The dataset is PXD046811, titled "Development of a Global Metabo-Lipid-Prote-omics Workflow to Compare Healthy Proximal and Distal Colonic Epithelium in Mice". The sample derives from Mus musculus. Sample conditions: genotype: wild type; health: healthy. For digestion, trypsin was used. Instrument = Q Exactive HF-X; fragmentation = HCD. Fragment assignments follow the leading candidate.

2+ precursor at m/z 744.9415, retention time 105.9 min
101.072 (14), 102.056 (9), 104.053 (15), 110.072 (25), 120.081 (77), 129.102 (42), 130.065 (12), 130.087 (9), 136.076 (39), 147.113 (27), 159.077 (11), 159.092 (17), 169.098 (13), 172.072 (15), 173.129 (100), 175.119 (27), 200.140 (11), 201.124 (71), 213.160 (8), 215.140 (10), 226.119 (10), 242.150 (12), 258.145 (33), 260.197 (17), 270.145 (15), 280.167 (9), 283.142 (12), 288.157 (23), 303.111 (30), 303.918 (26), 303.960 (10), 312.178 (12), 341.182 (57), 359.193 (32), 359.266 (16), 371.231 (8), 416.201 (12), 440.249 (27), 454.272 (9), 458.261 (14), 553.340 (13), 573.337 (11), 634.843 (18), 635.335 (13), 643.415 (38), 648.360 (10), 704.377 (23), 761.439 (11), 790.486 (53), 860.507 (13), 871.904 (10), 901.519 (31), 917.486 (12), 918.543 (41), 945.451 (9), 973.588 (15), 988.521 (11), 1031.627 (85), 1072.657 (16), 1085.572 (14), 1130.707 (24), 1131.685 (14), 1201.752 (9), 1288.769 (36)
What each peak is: y1 +K (147.11), y2 +L (260.20), y3 +V (359.27), y6 +GNI (643.42), y7 +F (790.49), y8 +Q (918.54), y9 +L (1031.63), y12 +SAV (1288.77), b2 +TV (201.12), b3 +S (288.16), b4 +A (359.19), b5 +V (458.26), y1-H2O (129.10), y1-NH3 (130.09), y8-NH3 (901.52), b3-H2O (270.15), b4-H2O (341.18), b5-H2O (440.25), b6-H2O (553.34), a2 (173.13), int SA (159.08), int GN (172.07), int VL (213.16), int LQ (242.15), int VSA (258.15), int SAVL (371.23), Q immonium (101.07), F immonium (120.08)
Sequence: TVSAVLQFGNIVLK (0.99)
Modified residues: none
Molecular formula: C69H117N17O19
Calculated mass: 1487.8712 Da
Error: -1.8 ppm
Bond coverage: 10 of 13
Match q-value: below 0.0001
Source protein: Myosin-14 (Myh14, Q6URW6)
Residues: 372-385
Protein's organism: Mus musculus
Likely interfering peptide: GHNC(cam)PKPVLNFYEANFPANVMDVIAR [z=4] - y1 (175.12), y5 (573.34), y6 (704.38), y8 (917.49), y9 (988.52)